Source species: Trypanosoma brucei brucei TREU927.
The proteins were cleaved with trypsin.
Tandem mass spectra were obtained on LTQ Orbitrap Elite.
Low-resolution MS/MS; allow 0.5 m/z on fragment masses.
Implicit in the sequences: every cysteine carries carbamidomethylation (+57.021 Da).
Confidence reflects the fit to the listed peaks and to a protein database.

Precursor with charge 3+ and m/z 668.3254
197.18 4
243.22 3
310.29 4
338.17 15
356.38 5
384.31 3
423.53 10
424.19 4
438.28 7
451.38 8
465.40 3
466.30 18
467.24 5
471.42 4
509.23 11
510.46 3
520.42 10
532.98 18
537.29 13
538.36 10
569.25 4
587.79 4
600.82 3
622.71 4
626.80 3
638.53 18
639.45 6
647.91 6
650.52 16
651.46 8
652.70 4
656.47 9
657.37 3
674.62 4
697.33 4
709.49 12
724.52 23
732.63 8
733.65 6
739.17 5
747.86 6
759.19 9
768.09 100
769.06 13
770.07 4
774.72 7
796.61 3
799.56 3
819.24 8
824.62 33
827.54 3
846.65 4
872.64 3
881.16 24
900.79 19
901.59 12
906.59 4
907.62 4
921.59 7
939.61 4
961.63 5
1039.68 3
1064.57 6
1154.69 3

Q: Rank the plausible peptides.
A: ELLLSFHVPEEAEAMCK
Probability: 0.99
Other possibilities: n/a

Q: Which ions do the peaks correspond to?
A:
ion	m/z
y13^2	768.09
y14^2	824.62
y15^2	881.16
y12^2	724.52
y9^2	532.98
y5	638.53
b3-H2O	338.17
y6	709.49
y4	509.23
y13-H2O^2	759.19
b4-H2O	451.38
y3	438.28
b8-H2O	921.59
y9	1064.57
y5 iso1	639.45
b11^2	647.91
b3	356.38
b8	939.61
b2	243.22